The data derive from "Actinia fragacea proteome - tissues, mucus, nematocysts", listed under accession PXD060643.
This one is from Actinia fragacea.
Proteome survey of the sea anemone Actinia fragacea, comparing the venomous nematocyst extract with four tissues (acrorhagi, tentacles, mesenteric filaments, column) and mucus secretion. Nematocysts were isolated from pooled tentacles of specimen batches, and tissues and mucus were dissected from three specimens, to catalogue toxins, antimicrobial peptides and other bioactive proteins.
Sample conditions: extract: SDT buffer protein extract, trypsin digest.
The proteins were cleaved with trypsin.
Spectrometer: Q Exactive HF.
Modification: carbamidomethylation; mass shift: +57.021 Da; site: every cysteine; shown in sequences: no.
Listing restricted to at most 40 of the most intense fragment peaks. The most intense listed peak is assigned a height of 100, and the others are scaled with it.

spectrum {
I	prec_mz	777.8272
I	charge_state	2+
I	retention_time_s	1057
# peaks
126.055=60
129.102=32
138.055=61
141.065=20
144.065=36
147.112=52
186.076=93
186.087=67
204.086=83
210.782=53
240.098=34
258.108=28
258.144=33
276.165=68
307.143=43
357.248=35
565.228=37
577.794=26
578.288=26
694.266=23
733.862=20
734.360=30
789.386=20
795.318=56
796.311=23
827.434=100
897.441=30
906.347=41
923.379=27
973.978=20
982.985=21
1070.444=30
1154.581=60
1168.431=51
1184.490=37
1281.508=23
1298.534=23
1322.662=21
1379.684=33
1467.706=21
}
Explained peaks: 147.112 -> y1+, 307.143 -> y2+, 565.228 -> y4+, 694.266 -> y5+, 795.318 -> y6+, 923.379 -> y7+, 1070.444 -> y8+, 1184.490 -> y9+, 1298.534 -> y10+, 186.087 -> b2+, 129.102 -> y1-H2O+, 906.347 -> y7-NH3+, 1281.508 -> y10-NH3+, 240.098 -> b3-NH3+
Peptide call: ANANNFQTEEECK
Reliability: 0.99
Modifications: only the fixed ones
Molecular formula: C62H95N19O26S
Theoretical neutral mass: 1553.6416 Da
Mass error: -1.1 ppm
Explained intensity: 33%
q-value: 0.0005
From protein: BPTI/Kunitz domain-containing protein-like (LOC116302195, A0A6P8IKU1)
Protein positions: 144-156